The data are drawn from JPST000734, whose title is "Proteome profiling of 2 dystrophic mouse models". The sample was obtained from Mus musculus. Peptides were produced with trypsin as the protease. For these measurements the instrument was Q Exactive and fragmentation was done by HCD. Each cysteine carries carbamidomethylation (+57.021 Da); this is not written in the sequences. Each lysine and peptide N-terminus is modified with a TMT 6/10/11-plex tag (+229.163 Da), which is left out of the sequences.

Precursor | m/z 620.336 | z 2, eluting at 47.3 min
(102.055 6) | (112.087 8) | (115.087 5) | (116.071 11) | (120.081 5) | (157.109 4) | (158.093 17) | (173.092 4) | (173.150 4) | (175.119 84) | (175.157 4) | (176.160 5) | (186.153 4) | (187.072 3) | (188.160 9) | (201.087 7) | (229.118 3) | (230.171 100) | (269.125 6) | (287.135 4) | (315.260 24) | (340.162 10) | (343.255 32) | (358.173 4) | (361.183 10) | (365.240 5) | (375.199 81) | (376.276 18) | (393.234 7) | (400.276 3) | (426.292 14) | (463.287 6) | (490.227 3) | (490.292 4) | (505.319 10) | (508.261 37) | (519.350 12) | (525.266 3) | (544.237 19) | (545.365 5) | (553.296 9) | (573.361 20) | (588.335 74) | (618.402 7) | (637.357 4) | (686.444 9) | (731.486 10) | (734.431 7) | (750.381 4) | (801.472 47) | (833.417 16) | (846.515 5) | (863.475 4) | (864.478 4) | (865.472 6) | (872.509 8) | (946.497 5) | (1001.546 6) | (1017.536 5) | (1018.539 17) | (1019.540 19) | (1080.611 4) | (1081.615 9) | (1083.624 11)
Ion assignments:
  175.119 y1+
  375.199 y3+
  490.227 y4+
  750.381 y6+
  343.255 b1+
  490.292 b2+
  637.357 b3+
  865.472 b5+
  157.109 y1-H2O+
  158.093 y1-NH3+
  287.135 y2-NH3+
  358.173 y3-NH3+
  833.417 y7-CH4SO+
  426.292 b2-CH4SO+
  573.361 b3-CH4SO+
  686.444 b4-CH4SO+
  801.472 b5-CH4SO+
  872.509 b6-CH4SO+
  1001.546 b7-CH4SO+
  315.260 a1+
  588.335 parent-CH4SO++
  102.055 E immonium
  112.087 R-NH3 immonium
  120.081 F immonium
  230.171 intact tag
Peptide call: LM[Oxidation]FLDAER
ID confidence: 99%
Alternative assignments: -
Monoisotopic mass: 1238.6532 Da; Explained intensity: 64%; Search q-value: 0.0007; Protein: Mechanosensitive cation channel TMEM63B (Tmem63b, Q3TWI9); Position in protein: 281-288; Taxon: Mus musculus; Measured neutral mass: 1238.657 Da; Order not fixed by the main ion series: A6-E7